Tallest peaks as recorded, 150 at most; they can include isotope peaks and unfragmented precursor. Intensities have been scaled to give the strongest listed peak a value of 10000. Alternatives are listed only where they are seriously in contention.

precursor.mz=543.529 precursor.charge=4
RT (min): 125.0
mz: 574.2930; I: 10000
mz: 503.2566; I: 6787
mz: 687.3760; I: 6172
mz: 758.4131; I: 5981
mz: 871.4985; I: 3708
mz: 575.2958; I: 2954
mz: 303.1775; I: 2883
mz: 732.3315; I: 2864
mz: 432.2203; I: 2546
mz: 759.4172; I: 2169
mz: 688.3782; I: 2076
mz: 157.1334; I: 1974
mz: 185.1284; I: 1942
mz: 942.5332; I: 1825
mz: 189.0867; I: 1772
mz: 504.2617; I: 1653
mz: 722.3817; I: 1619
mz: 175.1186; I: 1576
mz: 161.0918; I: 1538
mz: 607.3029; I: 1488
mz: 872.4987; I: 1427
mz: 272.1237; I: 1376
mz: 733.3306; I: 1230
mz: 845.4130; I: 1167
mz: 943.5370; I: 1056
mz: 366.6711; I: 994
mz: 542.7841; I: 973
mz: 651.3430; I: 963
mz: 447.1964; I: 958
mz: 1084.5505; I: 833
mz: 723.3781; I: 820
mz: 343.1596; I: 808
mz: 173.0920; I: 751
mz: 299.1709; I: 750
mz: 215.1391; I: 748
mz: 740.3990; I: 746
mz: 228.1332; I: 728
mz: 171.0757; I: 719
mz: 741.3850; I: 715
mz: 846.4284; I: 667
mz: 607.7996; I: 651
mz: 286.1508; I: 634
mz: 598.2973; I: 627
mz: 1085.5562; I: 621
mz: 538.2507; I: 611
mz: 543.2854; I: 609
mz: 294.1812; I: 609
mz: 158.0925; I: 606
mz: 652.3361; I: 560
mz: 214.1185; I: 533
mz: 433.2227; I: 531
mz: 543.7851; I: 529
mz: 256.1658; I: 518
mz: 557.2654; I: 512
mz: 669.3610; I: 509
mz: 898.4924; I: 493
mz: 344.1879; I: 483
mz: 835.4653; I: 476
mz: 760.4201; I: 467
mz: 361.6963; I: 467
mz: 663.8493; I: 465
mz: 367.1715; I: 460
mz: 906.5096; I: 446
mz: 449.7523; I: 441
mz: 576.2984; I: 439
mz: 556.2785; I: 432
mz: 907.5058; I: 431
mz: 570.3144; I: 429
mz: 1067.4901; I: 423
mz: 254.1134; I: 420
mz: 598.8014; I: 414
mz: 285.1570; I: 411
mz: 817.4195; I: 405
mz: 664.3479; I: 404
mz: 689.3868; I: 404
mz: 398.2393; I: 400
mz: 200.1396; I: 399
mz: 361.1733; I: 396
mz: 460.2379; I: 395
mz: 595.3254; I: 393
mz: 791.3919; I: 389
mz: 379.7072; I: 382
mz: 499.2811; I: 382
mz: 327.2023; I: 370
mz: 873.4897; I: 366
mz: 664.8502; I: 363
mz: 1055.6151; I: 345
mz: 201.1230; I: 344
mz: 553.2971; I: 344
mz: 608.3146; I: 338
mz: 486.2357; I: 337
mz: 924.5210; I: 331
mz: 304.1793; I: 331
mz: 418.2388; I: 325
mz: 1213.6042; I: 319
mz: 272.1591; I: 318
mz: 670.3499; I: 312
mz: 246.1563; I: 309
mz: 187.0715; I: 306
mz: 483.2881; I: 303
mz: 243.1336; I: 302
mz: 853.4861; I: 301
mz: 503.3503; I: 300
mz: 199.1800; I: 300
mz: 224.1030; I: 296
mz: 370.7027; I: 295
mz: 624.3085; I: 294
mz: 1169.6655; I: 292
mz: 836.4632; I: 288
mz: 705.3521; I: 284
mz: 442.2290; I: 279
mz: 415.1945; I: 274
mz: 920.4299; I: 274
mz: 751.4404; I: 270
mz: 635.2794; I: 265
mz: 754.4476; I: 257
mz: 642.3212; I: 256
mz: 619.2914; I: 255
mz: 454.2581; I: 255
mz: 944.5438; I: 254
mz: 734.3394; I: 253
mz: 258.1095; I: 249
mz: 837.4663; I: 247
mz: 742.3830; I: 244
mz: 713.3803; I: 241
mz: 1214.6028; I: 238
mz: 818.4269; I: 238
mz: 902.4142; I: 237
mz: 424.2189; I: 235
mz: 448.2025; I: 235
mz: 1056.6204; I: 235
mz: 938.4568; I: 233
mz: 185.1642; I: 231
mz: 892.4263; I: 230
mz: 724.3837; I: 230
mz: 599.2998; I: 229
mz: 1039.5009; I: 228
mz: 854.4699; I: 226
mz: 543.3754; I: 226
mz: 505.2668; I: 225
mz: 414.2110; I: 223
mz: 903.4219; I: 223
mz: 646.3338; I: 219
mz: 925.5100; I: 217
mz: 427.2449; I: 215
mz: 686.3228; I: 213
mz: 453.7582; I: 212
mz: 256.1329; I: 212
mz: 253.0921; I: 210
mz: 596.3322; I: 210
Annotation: b4^2 224.1030, y2 294.1812, b7^2 366.6711, b7^2 13C 367.1715, b8-H2O^2 414.2110, y3-NH3 424.2189, b4 447.1964, b4 13C 448.2025, y7^2 449.7523, y5 595.3254, y5 13C 596.3322, y10-H2O^2 598.2973, y10-H2O^2 13C 598.8014, y10-H2O^2 13C2 599.2998, y10^2 607.3029, y10^2 13C 607.7996, y11^2 663.8493, y11^2 13C 664.3479, y11^2 13C2 664.8502, b7 732.3315, b7 13C 733.3306, b7 13C2 734.3394, a8 817.4195, a8 13C 818.4269, b8 845.4130, y7 898.4924, y9 1084.5505, y9 13C 1085.5562, y10 1213.6042, y10 13C 1214.6028
Likeliest peptide: PPHDLGDILEGEFRPGFFK
ID confidence: probable, 90%
Monoisotopic mass: 2170.0847 Da; Intensity explained: 15%; Order not shown by the fragments: P1-D4, L5-D7, G11-E12, F13-R14, P15-F17, F18-K19

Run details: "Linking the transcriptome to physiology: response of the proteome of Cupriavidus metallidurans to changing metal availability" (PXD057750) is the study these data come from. Organism of origin: Cupriavidus metallidurans CH34. The sample: medium: Tris-buffered mineral salt medium with sodium gluconate. Digestion: trypsin. Fragment spectra were generated by HCD and measured on Orbitrap Exploris 480.